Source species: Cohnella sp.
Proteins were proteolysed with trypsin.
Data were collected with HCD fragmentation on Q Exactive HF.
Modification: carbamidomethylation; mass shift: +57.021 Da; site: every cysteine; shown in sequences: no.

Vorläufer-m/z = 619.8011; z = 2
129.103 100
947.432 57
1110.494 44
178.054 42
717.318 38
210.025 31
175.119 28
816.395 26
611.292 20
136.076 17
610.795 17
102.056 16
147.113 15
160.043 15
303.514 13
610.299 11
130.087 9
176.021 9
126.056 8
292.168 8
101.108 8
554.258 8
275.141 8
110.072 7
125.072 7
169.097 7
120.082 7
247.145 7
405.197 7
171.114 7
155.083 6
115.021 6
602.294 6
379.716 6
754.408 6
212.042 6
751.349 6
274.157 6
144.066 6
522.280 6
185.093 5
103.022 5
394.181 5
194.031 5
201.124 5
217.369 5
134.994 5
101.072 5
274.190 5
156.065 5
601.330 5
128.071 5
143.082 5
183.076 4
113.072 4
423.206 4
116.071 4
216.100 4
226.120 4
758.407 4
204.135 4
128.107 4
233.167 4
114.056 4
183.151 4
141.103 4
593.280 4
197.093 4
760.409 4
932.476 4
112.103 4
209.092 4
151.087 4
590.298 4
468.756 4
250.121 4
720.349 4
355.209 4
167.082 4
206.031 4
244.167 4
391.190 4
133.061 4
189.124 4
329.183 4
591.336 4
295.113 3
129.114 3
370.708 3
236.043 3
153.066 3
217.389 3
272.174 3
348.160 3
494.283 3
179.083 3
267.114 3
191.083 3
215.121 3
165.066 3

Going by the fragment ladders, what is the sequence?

Precursor: m/z 619.8011; charge: 2+; neutral mass: 1237.588 Da.

The y-ion series, read from the C-terminus, with a start of 19.018 (water plus a proton):
y1 175.119: +156.101 = R
y3 391.190: +216.071 = a mass that would fit D + T, or E + S
y4 554.258: +163.068 = Y
y5 717.318: +163.060 = Y
y6 816.395: +99.077 = V
y7 947.432: +131.037 = M
y8 1110.494: +163.062 = Y
Last y ion to whole peptide (MH+): 128.10 = K

b series, reading in from the N-terminus, initial value a proton (1.007):
b2 292.168: +291.161 = a mass that would fit K + Y
b3 423.206: +131.038 = M
b4 522.280: +99.074 = V

Combined: KYMVYY[216.071 Da]R. These steps give only the mass of each gap.

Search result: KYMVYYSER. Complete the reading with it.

216.071: SE, 216.075 by calculation
Whole peptide: calculated 1237.580 Da, measured 1237.588.

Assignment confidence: 99%
Assignments: 175.119 [y1], 391.190 [y3], 554.258 [y4], 717.318 [y5], 816.395 [y6], 947.432 [y7], 1110.494 [y8], 292.168 [b2], 423.206 [b3], 522.280 [b4], 274.157 [b2-H2O], 275.141 [b2-NH3], 405.197 [b3-H2O], 101.108 [a1], 494.283 [a4], 610.795 [p-H2O++], 611.292 [p-NH3++], 394.181 [internal-YMV], 102.056 [E immonium], 129.114 [R immonium], 136.076 [Y immonium]